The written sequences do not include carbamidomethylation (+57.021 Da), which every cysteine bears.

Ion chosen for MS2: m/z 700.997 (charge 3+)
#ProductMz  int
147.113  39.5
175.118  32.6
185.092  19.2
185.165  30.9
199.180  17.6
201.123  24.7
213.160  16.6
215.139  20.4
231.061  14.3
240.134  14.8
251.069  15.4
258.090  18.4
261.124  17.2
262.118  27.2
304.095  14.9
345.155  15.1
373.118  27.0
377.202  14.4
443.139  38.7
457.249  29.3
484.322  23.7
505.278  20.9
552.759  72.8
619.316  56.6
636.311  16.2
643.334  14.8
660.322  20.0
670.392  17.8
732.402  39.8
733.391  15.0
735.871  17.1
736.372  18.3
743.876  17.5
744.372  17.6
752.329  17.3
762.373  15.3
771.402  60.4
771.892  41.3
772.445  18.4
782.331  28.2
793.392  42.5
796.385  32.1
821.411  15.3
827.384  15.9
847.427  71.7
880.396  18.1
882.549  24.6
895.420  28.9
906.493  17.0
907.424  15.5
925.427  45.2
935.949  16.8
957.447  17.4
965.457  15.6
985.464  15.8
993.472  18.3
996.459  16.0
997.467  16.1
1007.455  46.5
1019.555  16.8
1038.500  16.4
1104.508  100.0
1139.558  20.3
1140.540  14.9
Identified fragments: 147.113: y1, 377.202: y3, 793.392: y7, 906.493: y8, 1019.555: y9, 643.334: y11^2, 735.871: y13^2, 771.402: y14^2, 935.949: y17^2, 443.139: b4-H2O, 736.372: y13^2+i
Top candidate: ETDDVAGQHELISESLTEK, probability 90%
Mods: none; Chemical formula: C87H141N23O37; Theoretical neutral mass: 2099.9859 Da; Backbone bonds with an ion: 9 of 18; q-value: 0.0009; Precursor neutral mass: 2099.969 Da
Likely interfering peptide: DDYKPYITPCDINTQTR [z=3] - 175.118: y1, 231.061: b2, 619.316: y5, 732.402: y6, 782.331: b6, 847.427: y7, 895.420: b7, 996.459: b8, 1007.455: y8, 1104.508: y9

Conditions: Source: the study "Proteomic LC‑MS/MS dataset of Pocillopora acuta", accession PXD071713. Organism of origin: Pocillopora acuta. Experimental condition: material: whole larvae (pool of 10); time: stage 4 settler. Proteolytic enzyme: trypsin. Instrument: Q Exactive HF (fragmentation by HCD).